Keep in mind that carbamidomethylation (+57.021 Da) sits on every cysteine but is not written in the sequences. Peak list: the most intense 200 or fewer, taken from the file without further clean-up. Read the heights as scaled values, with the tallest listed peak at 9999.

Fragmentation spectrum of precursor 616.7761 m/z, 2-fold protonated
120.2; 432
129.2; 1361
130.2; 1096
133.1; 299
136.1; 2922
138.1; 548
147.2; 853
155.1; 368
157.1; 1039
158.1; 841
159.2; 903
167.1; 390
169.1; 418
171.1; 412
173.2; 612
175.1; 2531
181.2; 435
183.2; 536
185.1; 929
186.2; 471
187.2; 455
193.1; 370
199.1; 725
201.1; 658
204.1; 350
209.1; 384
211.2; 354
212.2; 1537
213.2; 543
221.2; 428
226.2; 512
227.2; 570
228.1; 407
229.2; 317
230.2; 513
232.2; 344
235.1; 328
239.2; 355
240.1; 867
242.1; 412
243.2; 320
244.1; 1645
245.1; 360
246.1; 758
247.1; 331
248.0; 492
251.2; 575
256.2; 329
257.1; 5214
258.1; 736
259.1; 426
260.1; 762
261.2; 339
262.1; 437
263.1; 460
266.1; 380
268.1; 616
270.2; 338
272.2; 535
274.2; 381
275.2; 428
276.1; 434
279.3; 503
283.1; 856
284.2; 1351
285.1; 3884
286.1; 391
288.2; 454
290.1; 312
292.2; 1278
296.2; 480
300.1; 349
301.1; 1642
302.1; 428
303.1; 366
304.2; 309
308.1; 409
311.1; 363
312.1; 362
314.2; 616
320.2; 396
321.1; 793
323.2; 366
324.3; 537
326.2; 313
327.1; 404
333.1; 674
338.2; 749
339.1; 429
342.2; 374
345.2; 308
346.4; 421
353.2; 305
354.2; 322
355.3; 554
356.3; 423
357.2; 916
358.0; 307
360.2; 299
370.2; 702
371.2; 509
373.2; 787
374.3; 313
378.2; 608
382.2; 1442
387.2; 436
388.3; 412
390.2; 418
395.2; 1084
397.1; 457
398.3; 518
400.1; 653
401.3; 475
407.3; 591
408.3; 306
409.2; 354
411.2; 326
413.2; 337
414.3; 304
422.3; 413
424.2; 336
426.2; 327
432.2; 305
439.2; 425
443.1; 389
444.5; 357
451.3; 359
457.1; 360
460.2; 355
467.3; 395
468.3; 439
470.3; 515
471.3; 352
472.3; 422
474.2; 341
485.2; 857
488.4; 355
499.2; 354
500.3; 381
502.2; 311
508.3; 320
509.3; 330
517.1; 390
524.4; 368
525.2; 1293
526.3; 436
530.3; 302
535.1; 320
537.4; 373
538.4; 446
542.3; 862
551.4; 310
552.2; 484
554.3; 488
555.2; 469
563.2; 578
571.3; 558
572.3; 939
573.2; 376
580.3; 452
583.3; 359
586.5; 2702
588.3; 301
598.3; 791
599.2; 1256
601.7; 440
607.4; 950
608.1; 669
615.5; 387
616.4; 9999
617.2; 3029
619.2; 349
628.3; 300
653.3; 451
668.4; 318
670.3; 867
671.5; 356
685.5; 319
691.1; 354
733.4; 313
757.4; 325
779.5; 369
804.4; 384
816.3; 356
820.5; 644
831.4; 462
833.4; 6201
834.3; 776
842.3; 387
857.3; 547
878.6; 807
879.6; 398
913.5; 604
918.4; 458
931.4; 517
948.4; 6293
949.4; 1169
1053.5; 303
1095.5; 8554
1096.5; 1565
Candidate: HFDYQFGYR, probability 99%
Share of listed intensity explained: 32%
Bonds covered: 8 of 8
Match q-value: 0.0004
Source protein: La-related protein 1 (LARP1, Q6PKG0)
Position in protein: 358-366
Protein's organism: Homo sapiens
Neutral mass: 1231.538 Da
Cleavage: one end was not made by the enzyme
Identified fragments: 175.1 is y1, 338.2 is y2, 395.2 is y3, 542.3 is y4, 670.3 is y5, 833.4 is y6, 948.4 is y7, 1095.5 is y8, 285.1 is b2, 400.1 is b3, 157.1 is y1-H2O, 321.1 is y2-NH3, 525.2 is y4-NH3, 382.2 is b3-H2O, 257.1 is a2, 136.1 is immonium Y, 526.3 is y4-NH3 M+1, 671.5 is y5 M+1, 834.3 is y6 M+1, 949.4 is y7 M+1, 1096.5 is y8 M+1

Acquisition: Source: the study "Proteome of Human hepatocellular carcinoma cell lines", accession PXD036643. The sample analysed here came from Homo sapiens. Recorded for this sample: run type: fraction series; strain: HCCLM3; material: cultured cells; health: hepatocellular carcinoma; medium: DMEM with 10% fetal bovine serum; extract: whole-cell lysate tryptic peptides, high-pH reversed-phase fractionated; fraction: 4. Enzyme used for proteolysis: trypsin. Note that the data were acquired on Q Exactive HF with HCD fragmentation. MS2 resolution: low (0.5 m/z tolerance).